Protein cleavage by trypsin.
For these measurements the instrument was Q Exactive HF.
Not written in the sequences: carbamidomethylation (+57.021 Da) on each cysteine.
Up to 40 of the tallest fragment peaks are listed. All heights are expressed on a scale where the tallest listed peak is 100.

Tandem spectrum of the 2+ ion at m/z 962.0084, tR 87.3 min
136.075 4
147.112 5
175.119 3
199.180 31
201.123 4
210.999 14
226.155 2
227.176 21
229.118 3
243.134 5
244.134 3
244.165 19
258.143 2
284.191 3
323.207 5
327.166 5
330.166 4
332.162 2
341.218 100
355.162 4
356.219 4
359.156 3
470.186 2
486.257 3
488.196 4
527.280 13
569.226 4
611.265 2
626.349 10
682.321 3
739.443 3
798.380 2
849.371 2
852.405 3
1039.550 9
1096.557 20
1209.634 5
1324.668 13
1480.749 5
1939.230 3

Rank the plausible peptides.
{"LLESGVDLGGNELVGEPPK": "very strong"}

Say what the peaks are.
- y1, 147.112
- y2, 244.165
- y3, 341.218
- y5, 527.280
- y6, 626.349
- y7, 739.443
- y10, 1039.550
- y11, 1096.557
- y12, 1209.634
- y13, 1324.668
- y15, 1480.749
- b2, 227.176
- b3, 356.219
- y2-H2O, 226.155
- y3-H2O, 323.207
- a2, 199.180
- internal-DL-CO, 201.123
- internal-DL, 229.118
- internal-LE, 243.134
- internal-LES, 330.166
- internal-SGVD, 359.156

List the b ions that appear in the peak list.
b2 and b3.

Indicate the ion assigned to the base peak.
Ion y3 is the peak at m/z 341.218: the last 3 residues (PPK), charge 1+.